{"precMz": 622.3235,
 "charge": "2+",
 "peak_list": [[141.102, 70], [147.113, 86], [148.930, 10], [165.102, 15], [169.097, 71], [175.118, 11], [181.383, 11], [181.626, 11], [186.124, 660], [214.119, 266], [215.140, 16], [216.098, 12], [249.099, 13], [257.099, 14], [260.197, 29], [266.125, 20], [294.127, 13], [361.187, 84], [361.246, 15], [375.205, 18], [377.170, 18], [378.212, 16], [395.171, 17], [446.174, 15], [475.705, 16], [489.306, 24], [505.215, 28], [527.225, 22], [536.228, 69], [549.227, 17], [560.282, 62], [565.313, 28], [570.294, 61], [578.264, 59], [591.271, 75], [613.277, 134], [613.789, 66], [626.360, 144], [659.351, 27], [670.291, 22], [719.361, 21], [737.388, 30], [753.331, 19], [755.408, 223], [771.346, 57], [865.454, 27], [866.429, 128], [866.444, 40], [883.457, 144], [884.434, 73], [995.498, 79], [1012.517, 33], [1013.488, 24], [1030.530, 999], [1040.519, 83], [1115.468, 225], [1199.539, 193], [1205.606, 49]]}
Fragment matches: 147.113 = y1; 186.124 = a2; 214.119 = b2; 215.140 = internal-TL; 260.197 = y2; 266.125 = internal-HQ; 361.187 = b3; 361.246 = y3; 375.205 = internal-VFQ; 378.212 = y6^2+; 395.171 = internal-QEH; 489.306 = y4; 565.313 = y9^2+; 626.360 = y5; 737.388 = y6-H2O; 755.408 = y6; 865.454 = y7-H2O; 866.429 = y7-NH3; 883.457 = y7; 1012.517 = y8-H2O; 1013.488 = y8-NH3; 1030.530 = y8
Best hit: NVFQEHQTLK
Estimated confidence: high
PTMs: none | Calculated mass: 1242.6357 Da | Mass error: -2.6 ppm | Intensity explained: 63% | Cleavages seen: 9 of 9 | Source protein: Src substrate cortactin (CTTN, Q14247) | Location: 61-70 | Organism: Homo sapiens | Measured neutral mass: 1242.632 Da | Order taken from the database: none

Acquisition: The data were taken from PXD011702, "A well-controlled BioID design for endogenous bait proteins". Species of origin: Homo sapiens. Sample conditions: strain: HCT116; material: cells; treatment: doxorubicin and biotin; dose: doxorubicin 1 µM; biotin 50 µM; time: 24 h; medium: McCoy's 5A with dialyzed FBS; extract: streptavidin enrichment of biotinylated proteins. Protein digestion was performed with trypsin. Tandem mass spectra were obtained on Q Exactive. Where isotope peaks gave a fragment's charge, it was converted to its singly charged m/z.